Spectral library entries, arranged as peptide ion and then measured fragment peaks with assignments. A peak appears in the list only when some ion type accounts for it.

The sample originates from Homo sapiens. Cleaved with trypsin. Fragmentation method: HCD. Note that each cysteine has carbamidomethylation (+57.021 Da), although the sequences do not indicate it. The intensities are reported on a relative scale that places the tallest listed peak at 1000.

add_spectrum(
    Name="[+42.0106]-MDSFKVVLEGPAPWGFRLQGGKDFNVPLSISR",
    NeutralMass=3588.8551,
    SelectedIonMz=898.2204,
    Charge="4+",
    data=[
    (120.081, 42, "immonium F"),
    (174.058, 52, "b1"),
    (175.119, 43, "y1"),
    (289.084, 45, "b2"),
    (358.106, 162, "b3-H2O"),
    (376.117, 71, "b3"),
    (462.268, 73, "y4"),
    (505.174, 135, "b4-H2O"),
    (654.392, 42, "y6-H2O"),
    (655.378, 41, "y6-NH3"),
    (672.404, 1000, "y6"),
    (732.339, 43, "b6-H2O"),
    (750.349, 135, "b6"),
    (758.737, 87, "y20+++"),
    (771.475, 98, "y7"),
    (815.106, 44, "b22+++"),
    (833.785, 54, "y23+++"),
    (849.417, 105, "b7"),
    (885.514, 122, "y8"),
    (996.054, 56, "y18++"),
    (1032.581, 142, "y9"),
    (1129.094, 48, "y20-NH3++"),
    (1129.610, 54, "y10-H2O"),
    (1137.608, 325, "y20++"),
    (1147.621, 52, "y10"),
    (1148.579, 107, "b10"),
    (1173.136, 42, "y21++"),
    (1221.653, 40, "y22++"),
    (1222.154, 77, "b22++"),
    (1250.175, 56, "y23++"),
    (1314.685, 43, "y24++")
]
)
Estimated probability: 99%

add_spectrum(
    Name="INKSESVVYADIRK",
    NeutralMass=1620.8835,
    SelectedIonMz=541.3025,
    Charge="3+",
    data=[
    (129.103, 239, "y1-H2O"),
    (136.076, 456, "immonium Y"),
    (147.113, 36, "y1"),
    (217.082, 56, "internal-SE"),
    (228.135, 64, "b2"),
    (270.191, 59, "internal-IR"),
    (301.684, 83, "y5++"),
    (303.214, 37, "y2"),
    (383.217, 190, "y6++"),
    (416.299, 1000, "y3"),
    (602.363, 394, "y5"),
    (633.843, 108, "y11++"),
    (659.337, 88, "b6"),
    (697.883, 144, "y12++"),
    (740.392, 64, "b7-H2O"),
    (758.409, 208, "b7"),
    (765.427, 641, "y6"),
    (857.476, 78, "b8"),
    (864.497, 216, "y7")
]
)
Estimated probability: 99%